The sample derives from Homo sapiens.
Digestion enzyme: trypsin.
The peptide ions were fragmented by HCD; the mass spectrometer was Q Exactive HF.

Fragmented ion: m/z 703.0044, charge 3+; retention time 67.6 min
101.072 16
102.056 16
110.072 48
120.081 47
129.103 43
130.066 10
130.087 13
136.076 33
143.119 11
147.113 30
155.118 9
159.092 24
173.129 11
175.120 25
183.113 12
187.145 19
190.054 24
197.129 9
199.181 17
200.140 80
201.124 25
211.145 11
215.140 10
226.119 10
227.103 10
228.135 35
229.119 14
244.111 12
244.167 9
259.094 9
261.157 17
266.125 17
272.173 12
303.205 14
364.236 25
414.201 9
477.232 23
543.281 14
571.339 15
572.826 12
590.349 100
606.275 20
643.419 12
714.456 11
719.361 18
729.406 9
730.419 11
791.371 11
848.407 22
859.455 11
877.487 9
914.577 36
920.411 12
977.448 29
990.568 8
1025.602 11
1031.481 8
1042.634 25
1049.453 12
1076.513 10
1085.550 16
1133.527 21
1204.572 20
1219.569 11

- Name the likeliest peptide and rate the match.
  * NIADLM[+15.9949]TQAGVEELESENK, very strong, 99%

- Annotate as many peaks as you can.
  147.113 [y1], 261.157 [y2], 477.232 [y4], 606.275 [y5], 719.361 [y6], 848.407 [y7], 977.448 [y8], 1076.513 [y9], 1133.527 [y10], 1204.572 [y11], 228.135 [b2], 414.201 [b4], 1031.481 [b10], 129.103 [y1-H2O], 130.087 [y1-NH3], 200.140 [a2], 101.072 [imm Q], 102.056 [imm E]